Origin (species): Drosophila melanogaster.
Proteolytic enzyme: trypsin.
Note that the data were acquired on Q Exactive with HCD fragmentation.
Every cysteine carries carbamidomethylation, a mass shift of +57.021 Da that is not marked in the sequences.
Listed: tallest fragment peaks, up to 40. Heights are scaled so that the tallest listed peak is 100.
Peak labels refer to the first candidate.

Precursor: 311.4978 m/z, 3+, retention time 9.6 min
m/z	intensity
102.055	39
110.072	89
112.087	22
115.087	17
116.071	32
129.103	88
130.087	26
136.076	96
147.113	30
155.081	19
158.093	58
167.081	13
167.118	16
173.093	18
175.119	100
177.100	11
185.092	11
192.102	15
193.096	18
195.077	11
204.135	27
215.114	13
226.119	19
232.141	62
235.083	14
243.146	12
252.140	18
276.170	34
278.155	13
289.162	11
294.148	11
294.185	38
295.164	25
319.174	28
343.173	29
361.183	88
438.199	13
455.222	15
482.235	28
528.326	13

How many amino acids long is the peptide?
The peptide is 8 residues long.

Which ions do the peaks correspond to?
175.119 -> y1 +R; 232.141 -> y2 +G; 361.183 -> y3 +E; 243.146 -> b2 +KN; 158.093 -> y1-NH3; 215.114 -> y2-NH3; 343.173 -> y3-H2O; 226.119 -> b2-NH3; 455.222 -> b4-H2O; 102.055 -> imm. E; 112.087 -> imm. R-NH3

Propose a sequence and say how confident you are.
KNETVEGR (prob. 0.99)

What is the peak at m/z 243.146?
The m/z 243.146 peak is b2, meaning the first 2 residues (KN), charge 1+.

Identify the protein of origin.
Fatty acyl-CoA reductase (Sgp, Q9VLJ7), residues 48 to 55.